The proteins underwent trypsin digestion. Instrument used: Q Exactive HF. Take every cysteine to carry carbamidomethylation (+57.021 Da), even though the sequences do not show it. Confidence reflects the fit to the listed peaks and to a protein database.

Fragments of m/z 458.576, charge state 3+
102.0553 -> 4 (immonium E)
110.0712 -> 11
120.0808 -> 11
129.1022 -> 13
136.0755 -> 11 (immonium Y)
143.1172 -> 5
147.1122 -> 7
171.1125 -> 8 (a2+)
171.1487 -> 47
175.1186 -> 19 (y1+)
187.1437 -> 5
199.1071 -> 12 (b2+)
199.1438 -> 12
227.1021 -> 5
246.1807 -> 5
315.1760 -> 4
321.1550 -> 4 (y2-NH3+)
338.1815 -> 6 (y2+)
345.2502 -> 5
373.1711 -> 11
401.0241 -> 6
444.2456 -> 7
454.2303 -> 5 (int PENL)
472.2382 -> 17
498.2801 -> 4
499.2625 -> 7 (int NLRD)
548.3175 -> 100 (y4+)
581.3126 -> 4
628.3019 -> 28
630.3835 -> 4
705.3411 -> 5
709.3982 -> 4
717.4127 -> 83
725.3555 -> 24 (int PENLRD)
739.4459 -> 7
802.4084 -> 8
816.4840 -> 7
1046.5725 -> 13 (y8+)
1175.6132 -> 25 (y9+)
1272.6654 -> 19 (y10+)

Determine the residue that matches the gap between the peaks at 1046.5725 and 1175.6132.
They sit 129.0407 apart, and that matches glutamate (E) (residue mass 129.0426).

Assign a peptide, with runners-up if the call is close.
TPENLRDPLYR
Posterior probability: 0.99
Probable co-eluting peptide: VVSGIDVVK [z=2] - y1+ 147.1122, b2+ 199.1438, y2+ 246.1807, y3+ 345.2502, y6+ 630.3835, y7+ 717.4127, y8+ 816.4840